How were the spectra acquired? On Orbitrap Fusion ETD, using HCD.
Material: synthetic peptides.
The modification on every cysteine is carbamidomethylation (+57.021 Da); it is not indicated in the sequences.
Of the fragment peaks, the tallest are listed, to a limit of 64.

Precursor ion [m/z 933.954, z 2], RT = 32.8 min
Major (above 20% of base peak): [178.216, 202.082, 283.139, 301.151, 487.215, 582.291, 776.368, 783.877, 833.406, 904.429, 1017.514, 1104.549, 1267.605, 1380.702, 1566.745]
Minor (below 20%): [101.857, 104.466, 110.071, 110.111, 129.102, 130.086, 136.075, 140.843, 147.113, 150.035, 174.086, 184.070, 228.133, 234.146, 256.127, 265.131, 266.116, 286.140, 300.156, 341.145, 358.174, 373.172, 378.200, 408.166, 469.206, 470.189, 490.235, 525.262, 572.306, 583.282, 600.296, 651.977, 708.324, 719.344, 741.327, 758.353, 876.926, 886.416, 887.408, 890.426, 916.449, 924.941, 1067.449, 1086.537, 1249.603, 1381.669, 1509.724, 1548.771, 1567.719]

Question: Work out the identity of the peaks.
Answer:
147.113 → y1 +K
234.146 → y2 +S
378.200 → y4 +GS
525.262 → y5 +F
582.291 → y6 +G
719.344 → y7 +H
776.368 → y8 +G
904.429 → y9 +Q
1017.514 → y10 +L
1104.549 → y11 +S
1267.605 → y12 +Y
1380.702 → y13 +I
1509.724 → y14 +E
1566.745 → y15 +G
783.877 → y15++
833.406 → y16++ +V
876.926 → y17++ +S
202.082 → b2 +NS
301.151 → b3 +V
358.174 → b4 +G
487.215 → b5 +E
600.296 → b6 +I
129.102 → y1-H2O
130.086 → y1-NH3
758.353 → y8-H2O
886.416 → y9-H2O
887.408 → y9-NH3
1086.537 → y11-H2O
1249.603 → y12-H2O
1548.771 → y15-H2O
184.070 → b2-H2O
283.139 → b3-H2O
341.145 → b4-NH3
469.206 → b5-H2O
470.189 → b5-NH3
583.282 → b6-NH3
174.086 → a2
572.306 → a6
924.941 → prec-H2O++
286.140 → int. VGE
300.156 → int. GEI
373.172 → int. SVGE
110.071 → H immonium
136.075 → Y immonium

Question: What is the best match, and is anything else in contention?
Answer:
1. NSVGEIYSLQGHGFGSSK	high